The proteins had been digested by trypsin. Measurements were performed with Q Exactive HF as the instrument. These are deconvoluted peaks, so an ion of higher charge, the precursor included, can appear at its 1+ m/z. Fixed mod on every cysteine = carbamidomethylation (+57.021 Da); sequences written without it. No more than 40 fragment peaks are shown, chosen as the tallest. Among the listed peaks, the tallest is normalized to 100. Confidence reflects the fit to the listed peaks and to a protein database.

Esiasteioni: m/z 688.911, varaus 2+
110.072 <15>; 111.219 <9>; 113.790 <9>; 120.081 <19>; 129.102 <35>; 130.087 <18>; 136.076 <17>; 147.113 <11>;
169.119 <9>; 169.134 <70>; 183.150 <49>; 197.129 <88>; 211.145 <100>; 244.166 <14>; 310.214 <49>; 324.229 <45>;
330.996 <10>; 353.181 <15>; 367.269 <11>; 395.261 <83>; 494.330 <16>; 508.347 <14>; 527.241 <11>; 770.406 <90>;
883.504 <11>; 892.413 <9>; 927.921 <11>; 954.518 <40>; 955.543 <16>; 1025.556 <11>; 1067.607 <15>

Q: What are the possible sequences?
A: VPLIAIPTEQAPK
Certainty: secure

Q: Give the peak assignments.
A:
* 129.102 = y(1)-H2O
* 130.087 = y(1)-NH3
* 147.113 = y(1)
* 169.134 = a(2)
* 183.150 = internal PL-CO
* 197.129 = b(2)
* 211.145 = internal PL
* 244.166 = y(2)
* 310.214 = b(3)
* 324.229 = internal PLI
* 494.330 = b(5)
* 508.347 = internal PLIAI
* 770.406 = y(7)
* 954.518 = y(9)
* 1067.607 = y(10)

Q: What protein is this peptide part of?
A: RNB domain-containing protein (SMACR_07544, A0A8S8ZWR5), residues 638 to 650.